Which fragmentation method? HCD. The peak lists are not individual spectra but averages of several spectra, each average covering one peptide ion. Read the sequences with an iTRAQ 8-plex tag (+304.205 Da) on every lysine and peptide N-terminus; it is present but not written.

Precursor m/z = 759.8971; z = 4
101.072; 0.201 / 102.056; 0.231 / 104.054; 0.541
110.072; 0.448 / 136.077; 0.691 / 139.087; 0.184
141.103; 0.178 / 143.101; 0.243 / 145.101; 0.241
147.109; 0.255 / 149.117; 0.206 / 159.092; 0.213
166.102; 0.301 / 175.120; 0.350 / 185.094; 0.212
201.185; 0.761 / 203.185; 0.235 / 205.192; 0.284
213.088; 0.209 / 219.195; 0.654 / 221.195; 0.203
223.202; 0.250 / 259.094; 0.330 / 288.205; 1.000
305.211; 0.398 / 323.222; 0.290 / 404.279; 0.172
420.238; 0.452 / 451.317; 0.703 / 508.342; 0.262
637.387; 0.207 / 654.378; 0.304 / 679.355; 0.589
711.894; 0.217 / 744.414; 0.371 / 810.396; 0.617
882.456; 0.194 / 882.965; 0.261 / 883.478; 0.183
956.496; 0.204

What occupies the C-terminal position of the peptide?
R, that is, arginine.

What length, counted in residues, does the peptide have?
21 residues long.

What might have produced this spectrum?
1. N[Deamidated]STAMLTTFNEVN[Deamidated]MKPIMDLR (85%)
2. N[Deamidated]STAMLTTFN[Deamidated]EVNMKPIMDLR (15%)
Positional isomers that this scan does not fully resolve.

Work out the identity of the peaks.
y1 175.120
y2 288.205
y6 744.414
y8^2+ 654.378
y9^2+ 711.894
y12^2+ 882.965
y13^2+ 956.496
b1 420.238
b4 679.355
b5 810.396
E immonium 102.056
M immonium 104.054
cleaved tag 305.211
y12^2+ isotope 883.478

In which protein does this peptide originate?
Dihydrolipoyllysine-residue succinyltransferase component of 2-oxoglutarate dehydrogenase complex (sucB, P0AFG6), residues 197 to 217.

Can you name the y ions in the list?
y1, y2, y6, y8, y9, y12 and y13.

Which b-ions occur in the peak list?
b1, b4 and b5.

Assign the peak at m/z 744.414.
mz=744.414; ion=y6; description=the last 6 residues (PIMDLR), charge 1+